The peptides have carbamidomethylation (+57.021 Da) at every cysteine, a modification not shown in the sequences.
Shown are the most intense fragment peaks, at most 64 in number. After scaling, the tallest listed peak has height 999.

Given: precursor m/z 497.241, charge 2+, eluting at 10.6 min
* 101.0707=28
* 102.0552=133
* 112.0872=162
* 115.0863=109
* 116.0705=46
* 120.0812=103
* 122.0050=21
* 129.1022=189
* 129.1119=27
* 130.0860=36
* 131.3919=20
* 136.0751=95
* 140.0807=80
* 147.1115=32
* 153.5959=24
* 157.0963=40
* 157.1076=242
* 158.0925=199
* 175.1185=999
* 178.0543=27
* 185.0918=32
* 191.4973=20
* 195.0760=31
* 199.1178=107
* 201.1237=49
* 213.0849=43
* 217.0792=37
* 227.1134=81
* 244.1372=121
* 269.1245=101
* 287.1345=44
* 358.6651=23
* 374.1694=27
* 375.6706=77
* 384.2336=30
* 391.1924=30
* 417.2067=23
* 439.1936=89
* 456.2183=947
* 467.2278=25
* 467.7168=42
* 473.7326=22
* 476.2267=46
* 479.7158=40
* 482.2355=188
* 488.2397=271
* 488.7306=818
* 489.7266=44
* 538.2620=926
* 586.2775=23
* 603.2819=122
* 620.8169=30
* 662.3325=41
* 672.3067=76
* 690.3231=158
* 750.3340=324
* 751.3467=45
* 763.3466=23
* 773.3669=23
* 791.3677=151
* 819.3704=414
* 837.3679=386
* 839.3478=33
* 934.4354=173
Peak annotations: 102.0552 E immonium, 112.0872 R-NH3 immonium, 120.0812 F immonium, 129.1119 a_1, 157.0963 int SP-CO, 157.1076 y_1-H2O, 158.0925 y_1-NH3, 175.1185 y_1, 185.0918 int SP, 213.0849 int PD, 217.0792 int SE, 227.1134 b_2-NH3, 244.1372 b_2, 287.1345 y_2-NH3, 374.1694 y_3-NH3, 375.6706 y_6++, 391.1924 y_3, 439.1936 b_4-NH3, 456.2183 b_4, 488.2397 precursor-H2O++, 488.7306 precursor-NH3++, 538.2620 y_4, 603.2819 b_5, 672.3067 b_6-H2O, 690.3231 b_6, 750.3340 y_6, 791.3677 a_7, 819.3704 b_7, 837.3679 y_7
Candidates, best first:
- RSPDFSER, confident, 99%
Modifications: none; Theoretical neutral mass: 992.4676 Da; Backbone bonds with an ion: 6 of 7; From protein: Uncharacterized protein YjdH (yjdH, O31649); Protein's organism: Bacillus subtilis; Neutral mass: 992.467 Da; Order not shown by the fragments: P3-D4

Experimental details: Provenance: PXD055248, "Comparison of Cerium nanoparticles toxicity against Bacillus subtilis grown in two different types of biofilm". The sample derives from Bacillus subtilis. Sample details: strain: NCIB3610. The sample was digested using trypsin. MS used: Q Exactive.